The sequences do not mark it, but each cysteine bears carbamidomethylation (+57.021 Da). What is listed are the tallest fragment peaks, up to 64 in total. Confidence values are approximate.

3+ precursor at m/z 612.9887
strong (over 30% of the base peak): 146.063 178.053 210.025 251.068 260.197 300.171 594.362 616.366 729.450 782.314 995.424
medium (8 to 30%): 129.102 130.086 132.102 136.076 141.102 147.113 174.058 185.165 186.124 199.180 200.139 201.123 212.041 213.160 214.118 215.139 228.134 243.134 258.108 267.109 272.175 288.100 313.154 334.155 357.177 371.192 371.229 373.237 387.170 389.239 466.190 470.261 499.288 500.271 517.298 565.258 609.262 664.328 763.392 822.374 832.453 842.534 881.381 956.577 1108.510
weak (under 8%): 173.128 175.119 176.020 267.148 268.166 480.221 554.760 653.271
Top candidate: [+42.0106]-MNVEHEVNLLVQEIK [secure, 99%]
Molecular formula: C80H133N21O26S; Monoisotopic mass: 1835.9451 Da; Intensity explained: 59%; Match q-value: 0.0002; From protein: Costars domain-containing protein (PLOB_00021697, A0ABN8RJN6); Protein positions: 1-15; Organism: Porites lobata; Neutral mass: 1835.944 Da; Residues whose order the peaks leave open: E4-H5
Marked peaks: 129.10 [y1-H2O]; 130.09 [y1-NH3]; 146.06 [a1]; 147.11 [y1]; 174.06 [b1]; 185.17 [int LV-CO]; 186.12 [int NV-CO]; 200.14 [int NL-CO]; 213.16 [int LV]; 214.12 [int NV]; 215.14 [int EI-CO]; 228.13 [int NL]; 243.13 [int EI]; 258.11 [int QE]; 260.20 [y2]; 267.11 [int EH]; 288.10 [b2]; 300.17 [y5-NH3++]; 357.18 [int VQE]; 371.19 [int QEI]; 371.23 [y3-H2O]; 387.17 [b3]; 389.24 [y3]; 470.26 [int LVQE]; 480.22 [int NVEH]; 499.29 [y4-H2O]; 500.27 [y4-NH3]; 517.30 [y4]; 554.76 [b9++]; 616.37 [y5]; 653.27 [b5]; 729.45 [y6]; 782.31 [b6]; 832.45 [y14++]; 842.53 [y7]; 881.38 [b7]; 956.58 [y8]; 995.42 [b8]; 1108.51 [b9]

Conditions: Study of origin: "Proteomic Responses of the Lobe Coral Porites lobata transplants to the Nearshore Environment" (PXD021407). Species sampled: Porites lobata. Reciprocal transplant experiment with lobe coral colonies from a polluted nearshore site and a less polluted offshore site, testing whether the populations are locally adapted. Fragments of three colonies per population were back- or cross-transplanted for 30 days (4 origin-by-site treatments) and the coral host proteome was compared. Conditions of this sample: material: coral fragment; extract: host S9 post-mitochondrial protein fraction, tryptic digest. The proteins underwent trypsin digestion. The instrument in this experiment was Q Exactive; ions were fragmented by HCD.